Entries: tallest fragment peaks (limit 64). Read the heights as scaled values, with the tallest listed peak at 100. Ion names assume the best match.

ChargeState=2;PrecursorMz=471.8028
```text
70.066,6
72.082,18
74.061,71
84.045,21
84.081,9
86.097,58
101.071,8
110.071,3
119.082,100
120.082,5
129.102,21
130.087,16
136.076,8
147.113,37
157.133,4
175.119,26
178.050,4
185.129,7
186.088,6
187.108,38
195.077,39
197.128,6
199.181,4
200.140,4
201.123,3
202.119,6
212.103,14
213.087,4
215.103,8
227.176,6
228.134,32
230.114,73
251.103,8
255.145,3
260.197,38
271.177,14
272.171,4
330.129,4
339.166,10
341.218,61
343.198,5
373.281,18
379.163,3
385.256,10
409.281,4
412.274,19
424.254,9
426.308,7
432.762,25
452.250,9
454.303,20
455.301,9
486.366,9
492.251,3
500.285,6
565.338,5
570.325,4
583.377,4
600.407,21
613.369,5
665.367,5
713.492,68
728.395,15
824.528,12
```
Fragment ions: y1 +K 147.113, y2 +L 260.197, y3 +I 373.281, y4 +L 486.366, y5 +N 600.407, y6 +L 713.492, b2 +TQ 230.114, b3 +L 343.198, b5 +NL 570.325, y1-H2O 129.102, y1-NH3 130.087, y5-NH3 583.377, y7-NH3 824.528, b2-H2O 212.103, b2-NH3 213.087, a1 74.061, a2 202.119, int LI-CO 199.181, int LN-CO 200.140, int LI 227.176, int LN 228.134, int LNL 341.218, int LNLI 454.303, imm(Q-NH3) 84.045, imm(K-NH3) 84.081, imm(L/I) 86.097, imm(Q) 101.071
Likeliest peptide: TQLNLILK
Conf.: almost certain, 99%
Chemical formula: C43H79N11O12; Calculated monoisotopic mass: 941.5910 Da; Explained intensity: 58%; Cleavages seen: 6 of 7; From protein: Translation initiation factor IF-2 (infB, Q0RDS4); Location: 818-825; Species: Frankia alni; Observed mass: 941.591 Da

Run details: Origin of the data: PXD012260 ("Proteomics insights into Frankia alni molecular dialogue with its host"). Sampled organism(s): Frankia alni ACN14a. Experimental condition: strain: ACN14a. The digesting enzyme was trypsin. Measured on Q Exactive.